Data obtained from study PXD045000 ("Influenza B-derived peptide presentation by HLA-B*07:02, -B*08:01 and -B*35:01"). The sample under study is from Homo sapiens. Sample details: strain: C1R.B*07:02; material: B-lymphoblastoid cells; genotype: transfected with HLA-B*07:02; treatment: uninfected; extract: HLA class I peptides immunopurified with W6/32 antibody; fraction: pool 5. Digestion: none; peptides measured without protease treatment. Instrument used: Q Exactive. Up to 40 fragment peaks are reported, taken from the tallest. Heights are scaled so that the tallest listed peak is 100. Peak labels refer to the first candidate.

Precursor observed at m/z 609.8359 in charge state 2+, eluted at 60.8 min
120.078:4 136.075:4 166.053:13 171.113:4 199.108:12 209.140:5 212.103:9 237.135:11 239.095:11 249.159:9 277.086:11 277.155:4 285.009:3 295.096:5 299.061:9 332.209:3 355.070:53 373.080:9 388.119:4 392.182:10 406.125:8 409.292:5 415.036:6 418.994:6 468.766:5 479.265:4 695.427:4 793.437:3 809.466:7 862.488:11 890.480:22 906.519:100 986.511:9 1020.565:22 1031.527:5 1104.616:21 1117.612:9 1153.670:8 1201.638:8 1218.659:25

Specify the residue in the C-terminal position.
Leucine or isoleucine [L/I].

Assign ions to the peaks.
695.427 y5
809.466 y6
906.519 y7
1020.565 y8
1117.612 y9
199.108 b2
171.113 a2
1218.659 p

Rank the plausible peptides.
TPNPNFRLFL
Certainty: 99%

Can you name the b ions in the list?
b2.

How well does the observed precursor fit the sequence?
Calculated m/z 609.8351 implies an error of +1.3 ppm.

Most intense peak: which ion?
The peak at m/z 906.519 comes from y7, that is, the last 7 residues (PNFRLFL), charge 1+.

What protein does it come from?
Midasin (MDN1, Q9NU22), residues 2281 to 2290.